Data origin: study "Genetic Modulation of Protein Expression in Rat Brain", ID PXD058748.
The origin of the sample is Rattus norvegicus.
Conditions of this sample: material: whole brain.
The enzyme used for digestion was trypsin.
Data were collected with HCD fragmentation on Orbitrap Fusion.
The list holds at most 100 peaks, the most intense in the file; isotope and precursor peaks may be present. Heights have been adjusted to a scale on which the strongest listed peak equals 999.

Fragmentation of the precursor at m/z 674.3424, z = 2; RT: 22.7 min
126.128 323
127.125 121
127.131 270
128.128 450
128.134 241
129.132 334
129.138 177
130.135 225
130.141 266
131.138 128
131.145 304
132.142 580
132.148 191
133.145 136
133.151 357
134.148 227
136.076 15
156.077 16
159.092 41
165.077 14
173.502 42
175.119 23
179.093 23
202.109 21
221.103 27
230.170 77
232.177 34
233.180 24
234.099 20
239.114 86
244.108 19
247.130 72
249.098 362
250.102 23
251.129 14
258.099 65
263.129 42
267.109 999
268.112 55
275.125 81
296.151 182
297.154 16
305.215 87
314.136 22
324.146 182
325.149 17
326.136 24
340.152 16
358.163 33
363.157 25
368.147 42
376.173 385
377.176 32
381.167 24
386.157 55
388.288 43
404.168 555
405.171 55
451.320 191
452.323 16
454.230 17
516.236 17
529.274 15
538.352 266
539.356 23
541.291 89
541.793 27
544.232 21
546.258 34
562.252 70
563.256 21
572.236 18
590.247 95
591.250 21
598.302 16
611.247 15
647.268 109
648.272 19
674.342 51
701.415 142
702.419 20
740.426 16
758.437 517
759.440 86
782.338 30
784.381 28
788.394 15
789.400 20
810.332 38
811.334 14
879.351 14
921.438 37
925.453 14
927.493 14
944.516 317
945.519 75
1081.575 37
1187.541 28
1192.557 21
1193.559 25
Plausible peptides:
* (ac)-SHHWGYSK(tmtpro), confident
Modified residues: acetylation on the N-terminus and a TMTpro tag on K8 | Monoisotopic mass: 1346.6692 Da | Bond coverage: 6 of 7 | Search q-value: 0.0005 | Source protein: Carbonic anhydrase 2 (Ca2, P27139) | Location: 2-9 | Protein's organism: Rattus norvegicus | Precursor neutral mass: 1346.670 Da
Labelled peaks: b2 267.109, reporter 132.142, b3 404.168, y4 758.437, reporter 128.128, a3 376.173, b2-H2O 249.098, reporter 133.151, reporter 129.132, reporter 126.128, y5 944.516, reporter 131.145, reporter 127.131, reporter 130.141, y2 538.352, reporter 128.134, reporter 134.148, reporter 130.135, y1 451.320, reporter 132.148, internal-HW-CO 296.151, internal-HW 324.146, reporter 129.138, y3 701.415, reporter 133.145, reporter 131.138, reporter 127.125, b5 647.268, b4 590.247, y6 2+ 541.291, whole tag 305.215, a2 239.114, y4 13C 759.440, internal-HH 275.125, y5 13C 945.519, internal-HH-CO 247.130, a4 562.252, b3 13C 405.171, b3-H2O 386.157, b2 13C 268.112, precursor 2+ 674.342, immonium W 159.092, b6 810.332, y6 1081.575, a3 13C 377.176, a6 782.338, y6 2+ 13C 541.793, internal-HWG 381.167, b2-H2O 13C 250.102, y2 13C 539.356, internal-HWGY 544.232, a4 13C 563.256, b4 13C 591.250, y3 13C 702.419, internal-WG 244.108, b5 13C 648.272, b4-H2O 572.236, internal-HW 13C 325.149, y4-H2O 740.426, y1 13C 452.323, internal-HW-CO 13C 297.154, immonium Y 136.076, y5-NH3 927.493, b7-H2O 879.351, b6 13C 811.334